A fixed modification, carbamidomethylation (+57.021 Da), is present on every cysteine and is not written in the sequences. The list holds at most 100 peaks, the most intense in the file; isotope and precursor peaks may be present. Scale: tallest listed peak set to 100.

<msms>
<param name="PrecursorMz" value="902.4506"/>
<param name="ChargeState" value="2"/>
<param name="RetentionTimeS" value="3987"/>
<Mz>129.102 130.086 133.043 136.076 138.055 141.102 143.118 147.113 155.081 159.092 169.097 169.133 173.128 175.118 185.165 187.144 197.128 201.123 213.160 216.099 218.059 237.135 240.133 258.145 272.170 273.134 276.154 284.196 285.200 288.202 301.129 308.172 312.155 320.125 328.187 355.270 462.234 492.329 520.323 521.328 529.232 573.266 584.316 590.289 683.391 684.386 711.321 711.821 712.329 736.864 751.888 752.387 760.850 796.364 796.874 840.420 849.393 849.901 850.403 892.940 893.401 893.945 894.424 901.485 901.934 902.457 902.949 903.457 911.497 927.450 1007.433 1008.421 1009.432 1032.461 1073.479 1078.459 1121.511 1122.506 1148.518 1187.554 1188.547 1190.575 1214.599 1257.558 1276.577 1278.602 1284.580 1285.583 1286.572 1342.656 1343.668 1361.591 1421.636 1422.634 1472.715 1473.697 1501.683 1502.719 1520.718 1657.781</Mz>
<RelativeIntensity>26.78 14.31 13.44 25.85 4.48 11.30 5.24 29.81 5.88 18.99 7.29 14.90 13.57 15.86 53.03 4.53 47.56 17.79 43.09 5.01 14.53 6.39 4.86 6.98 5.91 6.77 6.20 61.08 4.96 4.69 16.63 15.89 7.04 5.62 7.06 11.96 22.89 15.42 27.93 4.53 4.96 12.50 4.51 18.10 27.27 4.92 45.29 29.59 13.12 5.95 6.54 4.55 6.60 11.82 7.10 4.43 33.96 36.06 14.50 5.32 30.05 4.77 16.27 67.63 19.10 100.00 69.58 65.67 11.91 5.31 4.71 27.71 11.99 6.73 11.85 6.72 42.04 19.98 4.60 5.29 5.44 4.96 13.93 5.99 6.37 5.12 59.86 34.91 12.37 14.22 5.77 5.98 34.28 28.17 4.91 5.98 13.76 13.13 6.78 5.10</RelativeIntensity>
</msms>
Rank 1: VIAVHYLDSTDQWEK, secure
Monoisotopic mass: 1802.8839 Da
Precursor mass error: +1.5 ppm
Intensity explained: 52%
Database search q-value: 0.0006
Peptide ends: one end was not made by the enzyme
Residues whose order the peaks leave open: V1-I2, S9-D11
Matched peaks:
147.11: y1
276.15: y2
462.23: y3
590.29: y4
893.40: y7
1008.42: y8
1121.51: y9
1284.58: y10
1421.64: y11
711.32: y11^2
1520.72: y12
760.85: y12^2
796.36: y13^2
213.16: b2
284.20: b3
520.32: b5
683.39: b6
911.50: b8
1214.60: b11
1342.66: b12
1657.78: b14
129.10: y1-H2O
130.09: y1-NH3
258.15: y2-H2O
573.27: y4-NH3
1502.72: y12-H2O
185.17: a2
492.33: a5
237.14: int VH
273.13: int HY-CO
301.13: int HY
308.17: int AVH
136.08: Imm-Y
159.09: Imm-W
285.20: b3 iso1
521.33: b5 iso1
711.82: y11^2 iso1
1009.43: y8 iso1
1122.51: y9 iso1
1285.58: y10 iso1
1343.67: b12 iso1
1422.63: y11 iso1

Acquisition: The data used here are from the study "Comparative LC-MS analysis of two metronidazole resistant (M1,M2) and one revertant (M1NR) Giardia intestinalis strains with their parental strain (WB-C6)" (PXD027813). Sample origin: Giardia lamblia ATCC 50803. Trophozoites grown to 80% confluence in TYI-S-33, PBS-washed pellets lysed in octyl glucopyranoside/6 M urea, reduced, alkylated, on-filter trypsin digest; label-free 150 min C18 reversed-phase gradient on Q Exactive Plus Orbitrap. Sample details: material: trophozoite cells; medium: TYI-S-33; strain: WB-C6; genotype: parental, metronidazole sensitive. The proteins were cleaved with trypsin. Tandem mass spectra were obtained on Q Exactive Plus by means of HCD fragmentation.